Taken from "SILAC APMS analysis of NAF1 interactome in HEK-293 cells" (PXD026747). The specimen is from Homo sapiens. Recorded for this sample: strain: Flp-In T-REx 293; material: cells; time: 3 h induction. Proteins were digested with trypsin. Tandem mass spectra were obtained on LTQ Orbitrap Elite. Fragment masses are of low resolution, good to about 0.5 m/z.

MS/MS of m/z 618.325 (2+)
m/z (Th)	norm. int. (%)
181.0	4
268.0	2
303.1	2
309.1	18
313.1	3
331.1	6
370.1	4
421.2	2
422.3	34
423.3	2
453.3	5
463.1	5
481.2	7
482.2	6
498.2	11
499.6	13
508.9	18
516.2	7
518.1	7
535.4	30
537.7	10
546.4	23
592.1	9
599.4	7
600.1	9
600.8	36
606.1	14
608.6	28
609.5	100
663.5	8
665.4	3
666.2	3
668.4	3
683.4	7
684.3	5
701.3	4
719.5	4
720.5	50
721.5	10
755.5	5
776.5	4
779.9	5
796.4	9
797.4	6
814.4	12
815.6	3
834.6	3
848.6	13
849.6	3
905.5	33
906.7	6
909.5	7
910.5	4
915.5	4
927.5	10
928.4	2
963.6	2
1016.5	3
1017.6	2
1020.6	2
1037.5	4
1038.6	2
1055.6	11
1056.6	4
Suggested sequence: GSGEGQGQILQR(+6)
Assignment confidence: very strong, 99%
PTMs: a heavy SILAC label on R12
Measured neutral mass: 1234.635 Da
Residues whose order the peaks leave open: G1-S2, G3-E4
Assignments:
181.0,y(1)
303.1,a(4)
309.1,y(2)
313.1,b(4)-H2O
331.1,b(4)
370.1,b(5)-H2O
422.3,y(3)
423.3,y(3) 13C
453.3,y(8)^2+
498.2,b(6)-H2O
508.9,y(9)-H2O^2+
516.2,b(6)
535.4,y(4)
546.4,y(10)^2+
609.5,prec-H2O^2+
663.5,y(5)
683.4,b(8)-H2O
701.3,b(8)
720.5,y(6)
721.5,y(6) 13C
796.4,b(9)-H2O
814.4,b(9)
815.6,b(9) 13C
848.6,y(7)
849.6,y(7) 13C
905.5,y(8)
906.7,y(8) 13C
909.5,b(10)-H2O
927.5,b(10)
928.4,b(10) 13C
1016.5,y(9)-H2O
1037.5,b(11)-H2O
1055.6,b(11)
1056.6,b(11) 13C